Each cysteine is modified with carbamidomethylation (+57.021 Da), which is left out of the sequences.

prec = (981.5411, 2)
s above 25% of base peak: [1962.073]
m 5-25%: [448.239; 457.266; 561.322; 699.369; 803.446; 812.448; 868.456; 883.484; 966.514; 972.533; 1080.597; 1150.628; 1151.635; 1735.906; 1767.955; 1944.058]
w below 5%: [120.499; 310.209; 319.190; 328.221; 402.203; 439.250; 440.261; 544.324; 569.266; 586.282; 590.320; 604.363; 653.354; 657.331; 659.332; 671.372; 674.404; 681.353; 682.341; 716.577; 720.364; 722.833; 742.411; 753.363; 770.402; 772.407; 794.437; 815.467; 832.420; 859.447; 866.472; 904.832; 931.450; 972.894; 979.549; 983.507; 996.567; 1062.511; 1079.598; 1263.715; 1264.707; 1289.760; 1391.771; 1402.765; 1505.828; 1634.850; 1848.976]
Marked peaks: 1962.07 precursor+, 1735.91 y16+, 972.53 precursor-H2O++, 812.45 b8+, 966.51 y8+, 699.37 b7+, 868.46 y16++, 803.45 y7+, 561.32 y5+, 1080.60 y9+ isotope, 457.27 b4+, 1150.63 y10+, 883.48 b9+, 448.24 y4+, 1079.60 y9+, 794.44 b8-H2O+, 1848.98 y17+, 681.35 b7-H2O+, 859.45 y16-H2O++, 1505.83 y14+, 996.57 b10+, 328.22 b3+, 1263.72 y11+, 1634.85 y15+, 979.55 b10-NH3+, 671.37 a7+, 674.40 y6+, 310.21 b3-H2O+, 1391.77 y12+, 439.25 b4-H2O+, 682.34 b7-NH3+
Peptide: ILTEGGQLALYEILEATK 99%
Formula: C89H148N20O29
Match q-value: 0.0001
Precursor neutral mass: 1961.068 Da
Order not fixed by the main ion series: E15-K18

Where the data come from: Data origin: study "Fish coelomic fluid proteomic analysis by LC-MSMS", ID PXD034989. Digestion of the proteins employed trypsin. Measurements were performed with timsTOF Pro as the instrument.